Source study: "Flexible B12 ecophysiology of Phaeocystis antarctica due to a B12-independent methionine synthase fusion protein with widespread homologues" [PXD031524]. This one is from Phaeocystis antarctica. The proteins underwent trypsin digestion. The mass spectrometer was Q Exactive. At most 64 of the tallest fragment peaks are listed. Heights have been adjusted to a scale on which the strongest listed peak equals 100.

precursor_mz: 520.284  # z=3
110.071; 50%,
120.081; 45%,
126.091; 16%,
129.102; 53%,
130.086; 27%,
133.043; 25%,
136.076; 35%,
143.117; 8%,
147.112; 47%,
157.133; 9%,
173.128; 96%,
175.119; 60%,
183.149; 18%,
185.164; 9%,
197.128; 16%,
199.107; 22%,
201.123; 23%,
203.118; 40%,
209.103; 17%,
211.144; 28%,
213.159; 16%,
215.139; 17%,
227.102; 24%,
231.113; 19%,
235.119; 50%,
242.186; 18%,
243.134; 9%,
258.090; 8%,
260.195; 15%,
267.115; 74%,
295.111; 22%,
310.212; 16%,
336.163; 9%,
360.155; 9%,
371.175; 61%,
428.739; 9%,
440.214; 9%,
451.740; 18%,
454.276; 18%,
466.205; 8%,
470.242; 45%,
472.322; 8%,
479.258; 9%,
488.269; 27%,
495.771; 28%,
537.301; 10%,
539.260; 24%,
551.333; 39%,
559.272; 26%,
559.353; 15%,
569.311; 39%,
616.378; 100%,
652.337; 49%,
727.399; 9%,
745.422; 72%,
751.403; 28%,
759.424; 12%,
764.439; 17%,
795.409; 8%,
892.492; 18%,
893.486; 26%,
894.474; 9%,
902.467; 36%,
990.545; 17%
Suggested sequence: C[Carbamidomethyl]PLVVPEVNPHAVK
Confidence: near certain
PTMs: carbamidomethylation on C1; Theoretical neutral mass: 1557.8337 Da; Share of listed intensity explained: 31%; Backbone bonds with an ion: 10 of 13; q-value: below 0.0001; From protein: Semialdehyde dehydrogenase NAD-binding domain-containing protein (PANT1444_LOCUS19411, A0A7S0I1P1); Protein positions: 109-122; Neutral mass: 1557.830 Da
Fragment matches: 371.18: b(3), 129.10: y(1)-H2O, 110.07: immonium H, 147.11: y(1), 470.24: b(4), 551.33: y(5), 569.31: b(5), 495.77: y(9)^2+, 130.09: y(1)-NH3, 893.49: y(8), 133.04: a(1), 454.28: y(4), 990.55: y(9), 764.44: y(7), 310.21: PLV internal, 894.47: b(8), 440.21: PEVN internal, 795.41: b(7), 258.09: b(2)